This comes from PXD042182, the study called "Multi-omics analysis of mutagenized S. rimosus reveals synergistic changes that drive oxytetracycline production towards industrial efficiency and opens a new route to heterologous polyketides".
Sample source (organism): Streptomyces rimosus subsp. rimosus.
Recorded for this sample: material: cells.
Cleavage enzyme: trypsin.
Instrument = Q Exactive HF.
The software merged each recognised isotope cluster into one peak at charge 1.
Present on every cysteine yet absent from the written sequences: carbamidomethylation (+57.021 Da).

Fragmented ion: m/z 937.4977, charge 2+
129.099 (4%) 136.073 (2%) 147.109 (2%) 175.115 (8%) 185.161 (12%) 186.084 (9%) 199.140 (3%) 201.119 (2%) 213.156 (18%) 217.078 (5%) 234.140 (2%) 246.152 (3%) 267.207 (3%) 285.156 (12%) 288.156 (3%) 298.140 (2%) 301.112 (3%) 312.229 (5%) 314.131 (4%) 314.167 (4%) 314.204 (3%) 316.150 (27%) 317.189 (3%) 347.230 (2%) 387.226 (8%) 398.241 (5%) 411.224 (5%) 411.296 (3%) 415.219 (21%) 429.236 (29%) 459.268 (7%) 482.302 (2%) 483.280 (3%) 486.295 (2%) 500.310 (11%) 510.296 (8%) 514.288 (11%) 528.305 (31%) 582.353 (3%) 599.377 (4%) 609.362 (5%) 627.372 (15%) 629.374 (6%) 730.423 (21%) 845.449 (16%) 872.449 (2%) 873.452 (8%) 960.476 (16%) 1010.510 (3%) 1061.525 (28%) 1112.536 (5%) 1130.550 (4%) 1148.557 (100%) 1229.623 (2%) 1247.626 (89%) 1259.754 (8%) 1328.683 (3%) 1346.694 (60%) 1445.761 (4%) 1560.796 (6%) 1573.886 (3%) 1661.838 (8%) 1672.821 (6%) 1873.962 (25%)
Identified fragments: 459.268 is y5; 629.374 is y7; 730.423 is y8; 845.449 is y9; 960.476 is y10; 1061.525 is y11; 1148.557 is y12; 1247.626 is y13; 1346.694 is y14; 1445.761 is y15; 1560.796 is y16; 1661.838 is y17; 429.236 is b4; 528.305 is b5; 627.372 is b6; 1130.550 is y12-H2O; 1229.623 is y13-H2O; 1328.683 is y14-H2O; 872.449 is y18-NH3²⁺; 411.224 is b4-H2O; 510.296 is b5-H2O; 609.362 is b6-H2O; 500.310 is a5; 599.377 is a6; 285.156 is internal-AAAA; 288.156 is internal-VST; 298.140 is internal-VTD-H2O; 316.150 is internal-VTD; 387.226 is internal-VVST; 415.219 is internal-VTDV
Interpretation: LVTDVVVSTDDTGIAAAAR (very high)
Error: +0.8 ppm
Matched intensity: 75%
Bond coverage: 12 of 18
Source protein: N-acylneuraminate cytidylyltransferase (neuA, A0ABY3YZH3)
Protein positions: 49-67
Organism: Streptomyces rimosus
Observed mass: 1872.981 Da
Residues the ladder does not order: L1-V2, G13-I14, A15-R19